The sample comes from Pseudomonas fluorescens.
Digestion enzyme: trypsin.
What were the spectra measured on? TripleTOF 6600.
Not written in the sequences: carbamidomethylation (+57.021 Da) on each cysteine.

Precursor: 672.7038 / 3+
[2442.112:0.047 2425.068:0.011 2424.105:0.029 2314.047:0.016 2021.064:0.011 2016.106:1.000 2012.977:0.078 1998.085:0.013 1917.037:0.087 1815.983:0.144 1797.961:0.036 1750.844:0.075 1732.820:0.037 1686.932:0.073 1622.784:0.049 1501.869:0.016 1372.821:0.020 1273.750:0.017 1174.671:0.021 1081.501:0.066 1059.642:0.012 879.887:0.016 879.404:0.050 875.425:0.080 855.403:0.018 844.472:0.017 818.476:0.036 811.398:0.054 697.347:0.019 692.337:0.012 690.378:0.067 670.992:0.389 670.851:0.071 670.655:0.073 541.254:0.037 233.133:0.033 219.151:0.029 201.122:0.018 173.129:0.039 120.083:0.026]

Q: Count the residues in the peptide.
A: Peptide length = 19 residues.

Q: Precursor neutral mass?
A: Neutral mass = 3 × (m/z − 1.00728) = 2015.090 Da.

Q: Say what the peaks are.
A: y7 = 690.378 | y8 = 818.476 | y10 = 1059.642 | y11 = 1174.671 | y12 = 1273.750 | y13 = 1372.821 | y14 = 1501.869 | y16 = 1686.932 | y17 = 1815.983 | y18 = 1917.037 | b2 = 201.122 | y17-H2O = 1797.961 | a2 = 173.129 | p = 2016.106

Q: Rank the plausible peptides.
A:
1. VTEGQEVVDKIKGVQTTGK, fairly confident, 95%

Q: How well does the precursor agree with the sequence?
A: Calculated m/z: 672.7039; error: -0.2 ppm.